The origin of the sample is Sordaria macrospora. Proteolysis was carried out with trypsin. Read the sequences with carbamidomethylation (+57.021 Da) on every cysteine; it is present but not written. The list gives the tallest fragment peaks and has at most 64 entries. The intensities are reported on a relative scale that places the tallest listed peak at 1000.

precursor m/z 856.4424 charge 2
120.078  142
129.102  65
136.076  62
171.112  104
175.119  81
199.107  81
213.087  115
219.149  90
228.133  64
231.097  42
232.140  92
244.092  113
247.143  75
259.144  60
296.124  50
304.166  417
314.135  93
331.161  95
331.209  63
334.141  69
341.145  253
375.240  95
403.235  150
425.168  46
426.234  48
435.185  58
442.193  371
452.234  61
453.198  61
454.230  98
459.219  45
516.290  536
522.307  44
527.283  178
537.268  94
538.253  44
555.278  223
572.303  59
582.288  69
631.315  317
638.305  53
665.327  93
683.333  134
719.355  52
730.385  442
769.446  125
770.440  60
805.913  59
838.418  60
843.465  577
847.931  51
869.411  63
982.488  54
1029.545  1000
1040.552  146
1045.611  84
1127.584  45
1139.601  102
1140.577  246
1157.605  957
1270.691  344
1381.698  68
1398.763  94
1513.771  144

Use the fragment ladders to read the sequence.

The precursor has m/z 856.4424 and charge 2+, which gives a neutral mass of 1710.870 Da.

Series: y; read from: C-terminus; start: water plus a proton (19.018):
y1 175.119: +156.101 = R
y2 232.140: +57.021 = G
y3 331.209: +99.069 = V
y5 516.290: +185.081 = a gap (could be A + N, or G + Q, in either order)
y6 631.315: +115.025 = D
y7 730.385: +99.070 = V
y8 843.465: +113.080 = L/I
y9 1029.545: +186.080 = W
y10 1157.605: +128.060 = Q
y11 1270.691: +113.086 = L/I
y12 1398.763: +128.072 = Q
y13 1513.771: +115.008 = D
From the final y ion to the whole peptide (MH+): 198.11 = a gap (could be P + T, in either order)

With a proton (1.007) as the starting point, the b ladder from the N-terminus reads:
b2 199.107: +198.100 = a gap (could be P + T, in either order)
b3 314.135: +115.028 = D
b4 442.193: +128.058 = Q
b5 555.278: +113.085 = L/I
b6 683.333: +128.055 = Q
b7 869.411: +186.078 = W
b8 982.488: +113.077 = L/I

That gives <gap 198.100>DQLQWLVD<gap 185.081>VGR; these steps do not settle the rest. L = Leu or Ile.

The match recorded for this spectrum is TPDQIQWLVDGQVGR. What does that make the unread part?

198.100: TP, 198.100 by calculation
185.081: GQ, 185.080 by calculation
Its calculated mass is 1710.869 Da, and the precursor gives 1710.870.

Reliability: confident, 99%
Ions assigned: y1 (175.12); y2 (232.14); y3 (331.21); y5 (516.29); y6 (631.32); y7 (730.39); y8 (843.47); y9 (1029.55); y10 (1157.61); y11 (1270.69); y12 (1398.76); y13 (1513.77); y14 2+ (805.91); b2 (199.11); b3 (314.14); b4 (442.19); b5 (555.28); b6 (683.33); b7 (869.41); b8 (982.49); y10-H2O (1139.60); y10-NH3 (1140.58); b3-H2O (296.12); b4-NH3 (425.17); b5-H2O (537.27); b5-NH3 (538.25); b6-H2O (665.33); a2 (171.11); a5 (527.28); p-NH3 2+ (847.93); internal-PD (213.09); internal-QV (228.13); internal-DQ (244.09); internal-PDQ (341.15); internal-PDQI (454.23); internal-PDQIQ (582.29)